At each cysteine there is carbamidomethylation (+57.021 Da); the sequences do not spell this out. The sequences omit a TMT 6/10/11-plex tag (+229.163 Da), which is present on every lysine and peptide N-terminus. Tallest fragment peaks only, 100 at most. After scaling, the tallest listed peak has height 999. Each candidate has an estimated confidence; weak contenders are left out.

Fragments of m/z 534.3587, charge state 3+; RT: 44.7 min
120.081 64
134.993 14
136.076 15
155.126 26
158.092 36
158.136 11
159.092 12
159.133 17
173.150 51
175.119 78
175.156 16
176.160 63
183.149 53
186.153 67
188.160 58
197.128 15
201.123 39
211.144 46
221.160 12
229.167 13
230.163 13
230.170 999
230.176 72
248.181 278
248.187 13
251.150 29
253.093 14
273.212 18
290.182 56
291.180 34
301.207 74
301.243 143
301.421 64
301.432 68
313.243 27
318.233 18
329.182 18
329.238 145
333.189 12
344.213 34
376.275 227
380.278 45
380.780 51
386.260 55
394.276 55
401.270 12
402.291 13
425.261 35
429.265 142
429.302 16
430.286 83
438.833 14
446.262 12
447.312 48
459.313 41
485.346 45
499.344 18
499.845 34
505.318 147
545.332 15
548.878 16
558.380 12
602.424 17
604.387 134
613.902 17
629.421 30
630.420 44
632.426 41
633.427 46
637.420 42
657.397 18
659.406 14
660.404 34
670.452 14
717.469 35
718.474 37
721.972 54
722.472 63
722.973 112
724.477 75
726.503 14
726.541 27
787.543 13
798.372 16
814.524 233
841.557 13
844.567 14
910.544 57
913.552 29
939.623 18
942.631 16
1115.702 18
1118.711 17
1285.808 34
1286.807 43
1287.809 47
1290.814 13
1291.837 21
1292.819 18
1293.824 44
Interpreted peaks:
  230.170 intact tag
  301.243 a1
  329.238 b1
  376.275 y1
  394.276 b3²⁺
  402.291 a2
  430.286 b2
  499.344 b5²⁺
  505.318 y2
  548.878 b6²⁺
  604.387 y3
  717.469 y4
  787.543 b3
  814.524 y5
Best hit: VTKPIVEK [almost certain]
PTMs: only the fixed ones; Elemental formula: C66[13C]12H136N13[15N]3O18; Monoisotopic mass: 1600.0532 Da; Intensity explained: 41%; Bonds covered: 7 of 7; Protein: Sodium channel protein type 1 subunit alpha (Scn1a, A2APX8); Position in protein: 1989-1996; Taxon: Mus musculus; Neutral mass: 1600.054 Da

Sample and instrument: This one is from Mus musculus. Sample details: run type: fraction series; material: hippocampus; time: 12 months of age; extract: RIPA-insoluble fraction (8 M urea, 2% SDS); tmt mix: wild type and N40K transgenic; fraction: 28. The peptides come from proteins digested with trypsin. Instrument = Q Exactive HF; fragmentation = HCD.